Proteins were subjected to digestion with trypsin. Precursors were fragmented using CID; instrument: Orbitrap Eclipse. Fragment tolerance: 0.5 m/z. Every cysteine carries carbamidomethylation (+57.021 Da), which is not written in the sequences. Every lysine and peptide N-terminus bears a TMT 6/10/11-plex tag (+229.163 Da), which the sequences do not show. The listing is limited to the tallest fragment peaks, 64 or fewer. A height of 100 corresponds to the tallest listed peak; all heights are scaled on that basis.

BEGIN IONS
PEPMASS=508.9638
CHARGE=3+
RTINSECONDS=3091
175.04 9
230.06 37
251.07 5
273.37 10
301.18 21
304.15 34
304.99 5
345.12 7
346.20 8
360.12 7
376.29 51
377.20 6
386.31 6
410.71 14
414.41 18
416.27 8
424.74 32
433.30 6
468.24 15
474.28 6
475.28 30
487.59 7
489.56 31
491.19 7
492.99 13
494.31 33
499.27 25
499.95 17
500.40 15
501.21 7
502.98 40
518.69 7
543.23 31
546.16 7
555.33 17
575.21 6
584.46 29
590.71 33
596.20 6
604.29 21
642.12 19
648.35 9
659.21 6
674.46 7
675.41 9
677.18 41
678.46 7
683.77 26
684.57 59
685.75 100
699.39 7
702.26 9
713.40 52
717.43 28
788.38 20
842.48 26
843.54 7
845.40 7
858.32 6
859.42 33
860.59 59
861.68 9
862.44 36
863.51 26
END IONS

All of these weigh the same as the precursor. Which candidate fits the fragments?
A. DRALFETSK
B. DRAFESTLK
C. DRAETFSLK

B. The b and y ions that match come to 8 for A, 12 for B and 9 for C.

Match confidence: very high, 99%
Interpreted peaks:
* 376.29 = y1
* 502.98 = precursor-18(3+)
* 590.71 = y3 or y8(2+)
* 424.74 = b5(2+)
* 489.56 = y2
* 555.33 = b3-17
* 345.12 = b1
* 377.20 = y1 isotope